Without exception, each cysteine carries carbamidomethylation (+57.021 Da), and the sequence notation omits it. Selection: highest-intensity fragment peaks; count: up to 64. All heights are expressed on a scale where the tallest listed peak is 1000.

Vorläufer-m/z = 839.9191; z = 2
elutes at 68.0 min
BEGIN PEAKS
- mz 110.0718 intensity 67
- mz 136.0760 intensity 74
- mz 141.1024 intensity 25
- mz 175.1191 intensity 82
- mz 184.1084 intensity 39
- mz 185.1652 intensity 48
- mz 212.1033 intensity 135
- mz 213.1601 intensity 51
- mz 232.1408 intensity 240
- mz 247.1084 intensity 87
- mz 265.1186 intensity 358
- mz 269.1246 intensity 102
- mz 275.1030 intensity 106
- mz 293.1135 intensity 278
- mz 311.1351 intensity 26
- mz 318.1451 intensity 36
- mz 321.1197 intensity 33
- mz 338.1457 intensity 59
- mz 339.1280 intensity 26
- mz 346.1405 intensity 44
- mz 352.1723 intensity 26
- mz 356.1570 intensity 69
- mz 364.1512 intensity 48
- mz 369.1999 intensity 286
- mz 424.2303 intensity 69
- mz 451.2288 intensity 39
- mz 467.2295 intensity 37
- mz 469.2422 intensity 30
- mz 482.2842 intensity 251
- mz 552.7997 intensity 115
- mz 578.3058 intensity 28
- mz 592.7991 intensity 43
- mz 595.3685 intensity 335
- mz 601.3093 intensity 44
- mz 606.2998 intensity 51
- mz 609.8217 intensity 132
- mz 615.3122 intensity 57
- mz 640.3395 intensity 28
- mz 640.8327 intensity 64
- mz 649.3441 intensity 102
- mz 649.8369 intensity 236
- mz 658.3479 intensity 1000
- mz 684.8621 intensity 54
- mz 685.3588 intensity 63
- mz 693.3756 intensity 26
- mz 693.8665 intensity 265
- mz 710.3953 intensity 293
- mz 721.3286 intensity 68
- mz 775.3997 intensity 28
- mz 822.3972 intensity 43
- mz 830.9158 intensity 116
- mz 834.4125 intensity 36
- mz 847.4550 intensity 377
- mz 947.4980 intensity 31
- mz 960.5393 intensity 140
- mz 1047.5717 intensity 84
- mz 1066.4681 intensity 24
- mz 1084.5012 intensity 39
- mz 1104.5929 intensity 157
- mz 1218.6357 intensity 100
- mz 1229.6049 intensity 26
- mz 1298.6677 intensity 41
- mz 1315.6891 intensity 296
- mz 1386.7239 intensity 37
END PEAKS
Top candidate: EYAPNGSLHDILHGR [0.99]
Mods: none | Calculated mass: 1677.8223 Da | Mass error: +0.8 ppm | Bonds covered: 14 of 14 | Species: Arabidopsis thaliana | Measured neutral mass: 1677.824 Da | Termini: one end was not made by the enzyme
Fragment annotation:
BEGIN PEAKS
- mz 110.0718 intensity 67 = imm(H)
- mz 136.0760 intensity 74 = imm(Y)
- mz 141.1024 intensity 25 = unknown
- mz 175.1191 intensity 82 = y1
- mz 184.1084 intensity 39 = int PN-CO
- mz 185.1652 intensity 48 = unknown
- mz 212.1033 intensity 135 = int PN
- mz 213.1601 intensity 51 = unknown
- mz 232.1408 intensity 240 = y2
- mz 247.1084 intensity 87 = unknown
- mz 265.1186 intensity 358 = a2
- mz 269.1246 intensity 102 = int PNG
- mz 275.1030 intensity 106 = b2-H2O
- mz 293.1135 intensity 278 = b2
- mz 311.1351 intensity 26 = unknown
- mz 318.1451 intensity 36 = unknown
- mz 321.1197 intensity 33 = unknown
- mz 338.1457 intensity 59 = unknown
- mz 339.1280 intensity 26 = unknown
- mz 346.1405 intensity 44 = b3-H2O
- mz 352.1723 intensity 26 = y3-NH3
- mz 356.1570 intensity 69 = int PNGS
- mz 364.1512 intensity 48 = b3
- mz 369.1999 intensity 286 = y3
- mz 424.2303 intensity 69 = y7++
- mz 451.2288 intensity 39 = unknown
- mz 467.2295 intensity 37 = unknown
- mz 469.2422 intensity 30 = int PNGSL
- mz 482.2842 intensity 251 = y4
- mz 552.7997 intensity 115 = y10++
- mz 578.3058 intensity 28 = unknown
- mz 592.7991 intensity 43 = unknown
- mz 595.3685 intensity 335 = y5
- mz 601.3093 intensity 44 = y11-NH3++
- mz 606.2998 intensity 51 = int PNGSLH
- mz 609.8217 intensity 132 = y11++
- mz 615.3122 intensity 57 = unknown
- mz 640.3395 intensity 28 = unknown
- mz 640.8327 intensity 64 = unknown
- mz 649.3441 intensity 102 = y12-H2O++
- mz 649.8369 intensity 236 = y12-NH3++
- mz 658.3479 intensity 1000 = y12++
- mz 684.8621 intensity 54 = y13-H2O++
- mz 685.3588 intensity 63 = y13-NH3++
- mz 693.3756 intensity 26 = y6-NH3
- mz 693.8665 intensity 265 = y13++
- mz 710.3953 intensity 293 = y6
- mz 721.3286 intensity 68 = unknown
- mz 775.3997 intensity 28 = y14++
- mz 822.3972 intensity 43 = unknown
- mz 830.9158 intensity 116 = parent-H2O++
- mz 834.4125 intensity 36 = unknown
- mz 847.4550 intensity 377 = y7
- mz 947.4980 intensity 31 = unknown
- mz 960.5393 intensity 140 = y8
- mz 1047.5717 intensity 84 = y9
- mz 1066.4681 intensity 24 = b10-H2O
- mz 1084.5012 intensity 39 = unknown
- mz 1104.5929 intensity 157 = y10
- mz 1218.6357 intensity 100 = y11
- mz 1229.6049 intensity 26 = unknown
- mz 1298.6677 intensity 41 = y12-NH3
- mz 1315.6891 intensity 296 = y12
- mz 1386.7239 intensity 37 = y13
END PEAKS

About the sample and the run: Organism(s): Arabidopsis thaliana. Sample conditions: material: immunoprecipitated protein; extract: immunoprecipitation, tryptic digest. Enzyme: trypsin. Recorded with HCD fragmentation (instrument: Q Exactive HF).